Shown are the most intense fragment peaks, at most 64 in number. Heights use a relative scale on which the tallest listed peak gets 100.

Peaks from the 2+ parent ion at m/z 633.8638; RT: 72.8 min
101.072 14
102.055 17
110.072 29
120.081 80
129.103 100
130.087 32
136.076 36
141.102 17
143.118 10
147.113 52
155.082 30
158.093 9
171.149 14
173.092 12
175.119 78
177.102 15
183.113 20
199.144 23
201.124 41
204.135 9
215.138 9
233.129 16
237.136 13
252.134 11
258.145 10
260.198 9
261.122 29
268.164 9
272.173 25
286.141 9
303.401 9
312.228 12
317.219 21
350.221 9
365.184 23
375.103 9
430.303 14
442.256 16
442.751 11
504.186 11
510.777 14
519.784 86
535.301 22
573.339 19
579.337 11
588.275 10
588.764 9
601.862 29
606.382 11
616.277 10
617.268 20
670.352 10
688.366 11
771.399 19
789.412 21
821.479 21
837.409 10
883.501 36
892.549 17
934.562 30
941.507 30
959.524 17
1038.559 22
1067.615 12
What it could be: {"[Carbamidomethyl]-M[Oxidation]KLDYILGLK": "toss-up", "M[Oxidation]K[Carbamidomethyl]LDYILGLK": "long shot"}
What each peak is for the first candidate:
101.072 14 ?
102.055 17 ?
110.072 29 ?
120.081 80 ?
129.103 100 y1-18
130.087 32 y1-17
136.076 36 immonium Y
141.102 17 ?
143.118 10 ?
147.113 52 y1
155.082 30 ?
158.093 9 ?
171.149 14 ?
173.092 12 ?
175.119 78 ?
177.102 15 ?
183.113 20 ?
199.144 23 ?
201.124 41 ?
204.135 9 ?
215.138 9 ?
233.129 16 ?
237.136 13 ?
252.134 11 ?
258.145 10 ?
260.198 9 y2
261.122 29 ?
268.164 9 ?
272.173 25 ?
286.141 9 ?
303.401 9 ?
312.228 12 ?
317.219 21 y3
350.221 9 ?
365.184 23 ?
375.103 9 ?
430.303 14 y4
442.256 16 ?
442.751 11 ?
504.186 11 ?
510.777 14 ?
519.784 86 ?
535.301 22 ?
573.339 19 ?
579.337 11 ?
588.275 10 ?
588.764 9 ?
601.862 29 p-64^2
606.382 11 ?
616.277 10 ?
617.268 20 ?
670.352 10 ?
688.366 11 ?
771.399 19 ?
789.412 21 ?
821.479 21 y7
837.409 10 ?
883.501 36 ?
892.549 17 ?
934.562 30 y8
941.507 30 ?
959.524 17 ?
1038.559 22 ?
1067.615 12 ?

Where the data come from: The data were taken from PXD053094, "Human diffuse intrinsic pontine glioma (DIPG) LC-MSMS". Sample: Homo sapiens. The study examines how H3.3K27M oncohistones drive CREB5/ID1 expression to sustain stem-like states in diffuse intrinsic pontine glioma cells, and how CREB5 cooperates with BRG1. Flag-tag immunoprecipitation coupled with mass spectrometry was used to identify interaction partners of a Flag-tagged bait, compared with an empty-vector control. Sample conditions: material: anti-Flag immunoprecipitate from whole-cell lysate; extract: Flag affinity pull-down, SDS-PAGE gel bands. Digested with trypsin. Instrument = Q Exactive HF; fragmentation = HCD.